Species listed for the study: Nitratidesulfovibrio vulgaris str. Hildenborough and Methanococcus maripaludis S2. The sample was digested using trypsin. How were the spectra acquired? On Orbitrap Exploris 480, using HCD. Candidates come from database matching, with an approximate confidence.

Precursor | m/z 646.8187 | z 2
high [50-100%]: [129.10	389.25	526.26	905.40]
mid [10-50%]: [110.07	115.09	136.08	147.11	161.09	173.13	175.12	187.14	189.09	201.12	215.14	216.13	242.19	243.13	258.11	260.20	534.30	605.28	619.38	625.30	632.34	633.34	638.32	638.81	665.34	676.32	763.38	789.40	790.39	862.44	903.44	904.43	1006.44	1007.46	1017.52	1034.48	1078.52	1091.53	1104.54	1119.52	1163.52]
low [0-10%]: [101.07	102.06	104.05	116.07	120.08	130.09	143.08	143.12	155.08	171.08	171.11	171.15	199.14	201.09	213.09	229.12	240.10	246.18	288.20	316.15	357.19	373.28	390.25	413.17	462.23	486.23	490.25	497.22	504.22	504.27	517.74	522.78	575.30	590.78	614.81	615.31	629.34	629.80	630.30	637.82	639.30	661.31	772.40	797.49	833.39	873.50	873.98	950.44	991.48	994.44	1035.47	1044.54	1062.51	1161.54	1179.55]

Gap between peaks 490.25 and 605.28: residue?
The peaks are 115.03 apart, matching aspartate (D) with residue mass 115.03.

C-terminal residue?
Residue: lysine (K).

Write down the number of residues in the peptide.
It contains 12 residues.

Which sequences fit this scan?
TSSLDLADDEVK (confident, 99%)

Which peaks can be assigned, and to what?
147.11: y1, 246.18: y2, 490.25: y4, 605.28: y5, 676.32: y6, 789.40: y7, 904.43: y8, 1017.52: y9, 1104.54: y10, 189.09: b2, 504.22: b5, 129.10: y1-H2O, 130.09: y1-NH3, 171.08: b2-H2O, 258.11: b3-H2O, 486.23: b5-H2O, 161.09: a2, 637.82: prec-H2O^2, 102.06: imm(E)

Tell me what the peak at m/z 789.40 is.
Identity of m/z 789.40: y7 - the last 7 residues (LADDEVK), charge 1+.

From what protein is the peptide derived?
DNA-directed RNA polymerase, subunit K (rpoK, Q6LXM3, Methanococcus maripaludis), residues 32 to 43.